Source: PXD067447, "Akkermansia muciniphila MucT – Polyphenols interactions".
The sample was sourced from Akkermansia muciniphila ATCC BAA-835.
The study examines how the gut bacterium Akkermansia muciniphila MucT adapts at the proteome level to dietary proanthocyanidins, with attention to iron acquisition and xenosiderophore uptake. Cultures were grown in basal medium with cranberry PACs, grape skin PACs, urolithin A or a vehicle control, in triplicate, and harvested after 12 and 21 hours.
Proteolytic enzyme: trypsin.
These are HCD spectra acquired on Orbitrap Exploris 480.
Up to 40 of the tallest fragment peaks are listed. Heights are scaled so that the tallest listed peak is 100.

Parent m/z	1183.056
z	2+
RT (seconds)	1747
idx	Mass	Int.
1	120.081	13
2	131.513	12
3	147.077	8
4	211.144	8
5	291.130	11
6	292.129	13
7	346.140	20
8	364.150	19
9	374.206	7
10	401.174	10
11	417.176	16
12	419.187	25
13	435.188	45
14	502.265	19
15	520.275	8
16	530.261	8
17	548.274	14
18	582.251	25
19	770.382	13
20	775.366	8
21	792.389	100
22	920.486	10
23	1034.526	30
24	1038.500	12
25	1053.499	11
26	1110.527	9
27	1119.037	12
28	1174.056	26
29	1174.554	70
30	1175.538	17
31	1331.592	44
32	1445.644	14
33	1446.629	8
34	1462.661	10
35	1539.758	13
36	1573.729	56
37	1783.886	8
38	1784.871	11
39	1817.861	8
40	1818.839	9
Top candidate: ESFAIYDARYDNKPLYQSGQ
Confidence: almost certain
Alternative assignments: nothing close
Mods: none
Share of listed intensity explained: 86%
Bond coverage: 12 of 19
Taxon: Akkermansia muciniphila
Neutral mass: 2364.097 Da
Residues the ladder does not order: E1-F3, Y6-D7, A8-R9, Y10-D11, P14-L15, S18-G19
Fragment assignments: Imm-F 120.08; y1 147.08; internal PL 211.14; y3 291.13; internal YQ 292.13; b3-H2O 346.14; b3 364.15; internal PLY 374.21; y4-H2O 401.17; b4-H2O 417.18; y4 419.19; b4 435.19; internal PLYQ 502.27; a5 520.28; b5-H2O 530.26; b5 548.27; y5 582.25; y13++ 770.38; y7-NH3 775.37; y7 792.39; y8 920.49; y9 1034.53; b9 1053.50; parent-H2O++ 1174.06; parent-NH3++ 1174.55; b11 1331.59; b12 1445.64; y13 1539.76; b13 1573.73; y15 1817.86